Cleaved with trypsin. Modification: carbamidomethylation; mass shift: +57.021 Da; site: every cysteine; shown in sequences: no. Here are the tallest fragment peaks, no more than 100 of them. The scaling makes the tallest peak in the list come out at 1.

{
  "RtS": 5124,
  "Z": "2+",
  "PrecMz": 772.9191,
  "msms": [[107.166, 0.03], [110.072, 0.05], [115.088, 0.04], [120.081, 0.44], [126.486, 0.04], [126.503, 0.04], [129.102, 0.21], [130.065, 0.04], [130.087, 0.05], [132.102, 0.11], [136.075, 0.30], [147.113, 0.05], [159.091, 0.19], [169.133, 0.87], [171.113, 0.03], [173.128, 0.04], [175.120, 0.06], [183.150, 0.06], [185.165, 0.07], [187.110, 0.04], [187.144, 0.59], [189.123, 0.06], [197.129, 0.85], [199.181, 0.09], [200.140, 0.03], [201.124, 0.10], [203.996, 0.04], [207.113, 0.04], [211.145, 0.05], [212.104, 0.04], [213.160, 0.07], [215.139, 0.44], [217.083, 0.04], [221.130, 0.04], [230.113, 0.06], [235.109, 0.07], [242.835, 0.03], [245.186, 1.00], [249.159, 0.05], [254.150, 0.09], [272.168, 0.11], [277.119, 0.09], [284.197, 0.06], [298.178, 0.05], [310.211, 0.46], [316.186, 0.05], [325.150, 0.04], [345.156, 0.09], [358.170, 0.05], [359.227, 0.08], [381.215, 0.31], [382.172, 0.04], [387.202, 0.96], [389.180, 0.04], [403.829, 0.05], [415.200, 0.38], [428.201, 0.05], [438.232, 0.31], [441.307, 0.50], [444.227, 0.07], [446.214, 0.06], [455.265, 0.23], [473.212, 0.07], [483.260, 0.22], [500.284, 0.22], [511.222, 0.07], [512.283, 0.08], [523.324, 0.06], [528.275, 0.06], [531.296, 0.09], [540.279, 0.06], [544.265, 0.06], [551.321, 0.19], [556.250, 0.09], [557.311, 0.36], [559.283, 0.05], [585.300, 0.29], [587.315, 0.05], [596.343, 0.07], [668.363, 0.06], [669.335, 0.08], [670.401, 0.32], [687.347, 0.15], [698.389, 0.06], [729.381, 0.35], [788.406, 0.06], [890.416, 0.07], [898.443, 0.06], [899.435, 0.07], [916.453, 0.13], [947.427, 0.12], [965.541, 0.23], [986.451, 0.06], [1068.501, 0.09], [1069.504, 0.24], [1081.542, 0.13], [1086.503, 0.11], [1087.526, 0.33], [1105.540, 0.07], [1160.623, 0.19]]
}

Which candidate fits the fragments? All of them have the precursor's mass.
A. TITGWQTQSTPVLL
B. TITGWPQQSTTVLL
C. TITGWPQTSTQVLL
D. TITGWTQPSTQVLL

Candidate A. Totals of matched b and y ions: 8 for A, 5 for B, 5 for C and 6 for D.

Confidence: very strong, 99%
What each peak is:
132.102 → y(1)
159.091 → W immonium
187.144 → a(2)
197.129 → b(2)-H2O
215.139 → b(2)
245.186 → y(2)
298.178 → b(3)-H2O
310.211 → internal PVL
316.186 → b(3)
345.156 → internal TGW
358.170 → internal QTQ
441.307 → y(4)
473.212 → internal TGWQ
531.296 → a(5)
559.283 → b(5)
669.335 → b(6)-H2O
687.347 → b(6)
898.443 → b(8)-H2O
899.435 → b(8)-NH3
916.453 → b(8)
986.451 → b(9)-NH3